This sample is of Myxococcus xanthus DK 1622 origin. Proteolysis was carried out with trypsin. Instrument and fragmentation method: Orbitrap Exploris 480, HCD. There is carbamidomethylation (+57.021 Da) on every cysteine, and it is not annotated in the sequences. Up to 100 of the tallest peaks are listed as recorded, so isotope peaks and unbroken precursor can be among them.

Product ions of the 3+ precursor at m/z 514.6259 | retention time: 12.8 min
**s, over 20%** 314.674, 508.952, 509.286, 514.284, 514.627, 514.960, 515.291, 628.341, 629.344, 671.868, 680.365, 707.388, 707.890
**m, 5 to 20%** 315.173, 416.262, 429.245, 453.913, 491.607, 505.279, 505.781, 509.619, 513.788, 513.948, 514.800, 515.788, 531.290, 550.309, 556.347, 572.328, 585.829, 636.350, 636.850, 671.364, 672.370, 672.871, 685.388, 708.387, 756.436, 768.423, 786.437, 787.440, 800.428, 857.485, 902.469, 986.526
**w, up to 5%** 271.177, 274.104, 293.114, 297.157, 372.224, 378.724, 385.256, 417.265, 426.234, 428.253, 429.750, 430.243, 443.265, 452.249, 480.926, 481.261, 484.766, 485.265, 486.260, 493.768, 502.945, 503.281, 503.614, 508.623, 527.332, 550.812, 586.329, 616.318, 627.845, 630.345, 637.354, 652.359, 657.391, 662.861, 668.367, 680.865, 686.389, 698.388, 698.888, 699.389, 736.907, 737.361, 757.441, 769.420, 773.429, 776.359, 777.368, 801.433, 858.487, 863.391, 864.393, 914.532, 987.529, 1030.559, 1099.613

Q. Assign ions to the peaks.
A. y6 (628.34) | precursor^3 (514.63) | precursor^3 iso2 (515.29) | precursor^3 iso1 (514.96) | y14^2 (707.39) | precursor-NH3^3 iso1 (509.29) | precursor-NH3^3 (508.95) | y13^2 (671.87) | y6^2 (314.67) | y6 iso1 (629.34) | y14^2 iso1 (707.89) | y4 (416.26) | y13^2 iso1 (672.37) | b8 (786.44) | b7 (685.39) | y8 (857.49) | y12^2 iso1 (636.85) | precursor-NH3^3 iso2 (509.62) | y9 (986.53) | y12^2 (636.35) | y8^2 (429.25) | y5 (531.29) | y6^2 iso1 (315.17) | y14^2 iso2 (708.39) | y11^2 (585.83) | y10^2 (550.31) | y13^2 iso2 (672.87) | y7 (756.44) | b6 (556.35) | b8-H2O (768.42) | b8 iso1 (787.44) | y8 iso1 (858.49) | b5 (443.27) | y10 (1099.61) | b7 iso1 (686.39) | y6 iso2 (630.35) | y11^2 iso1 (586.33) | y7^2 (378.72) | b8-H2O iso1 (769.42) | precursor-H2O^3 (508.62) | y13-H2O^2 (662.86) | y4 iso1 (417.27) | y14-H2O^2 (698.39) | y9 iso1 (987.53) | y9^2 (493.77) | b7-NH3 (668.37) | y8^2 iso1 (429.75) | y14-H2O^2 iso1 (698.89) | y10^2 iso1 (550.81) | y7 iso1 (757.44) | y12^2 iso2 (637.35) | y12-NH3^2 (627.85) | b9 (914.53) | b3 (271.18) | b5-NH3 (426.23) | a7 (657.39) | y9-H2O^2 iso1 (485.27) | y9-H2O^2 (484.77) | b4 (372.22) | y14-H2O^2 iso2 (699.39)

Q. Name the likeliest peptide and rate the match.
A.
- KAATALETKPDGLAR: 99%
Apparently also in the isolation window: ALSEIKEGDRLQGK (3+), giving b5 (514.28) | y7 (773.43) | y8 (902.47) | y9 (1030.56)